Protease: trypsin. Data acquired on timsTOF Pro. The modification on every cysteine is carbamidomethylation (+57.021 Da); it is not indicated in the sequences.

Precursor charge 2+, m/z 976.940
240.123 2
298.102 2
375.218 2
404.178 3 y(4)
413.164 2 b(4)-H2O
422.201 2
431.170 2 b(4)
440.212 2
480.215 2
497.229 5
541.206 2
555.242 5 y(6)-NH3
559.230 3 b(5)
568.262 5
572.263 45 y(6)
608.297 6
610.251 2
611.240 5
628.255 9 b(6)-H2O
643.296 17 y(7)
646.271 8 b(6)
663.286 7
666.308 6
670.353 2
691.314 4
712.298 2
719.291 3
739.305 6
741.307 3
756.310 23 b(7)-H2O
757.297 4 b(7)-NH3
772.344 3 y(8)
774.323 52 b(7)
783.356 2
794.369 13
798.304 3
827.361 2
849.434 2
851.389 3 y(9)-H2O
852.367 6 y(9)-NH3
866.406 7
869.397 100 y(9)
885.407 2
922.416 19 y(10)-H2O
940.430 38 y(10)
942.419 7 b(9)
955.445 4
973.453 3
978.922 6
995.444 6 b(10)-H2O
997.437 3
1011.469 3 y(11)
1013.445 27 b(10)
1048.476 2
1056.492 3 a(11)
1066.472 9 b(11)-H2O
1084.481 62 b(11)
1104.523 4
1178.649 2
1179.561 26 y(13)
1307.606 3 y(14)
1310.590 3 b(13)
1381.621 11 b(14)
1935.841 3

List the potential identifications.
EATEQSQPAAAPEAPAAEQG
Est. probability: 99%
Lower-ranked matches: nothing close

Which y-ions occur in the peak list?
y4, y6, y7, y8, y9, y10, y11, y13 and y14.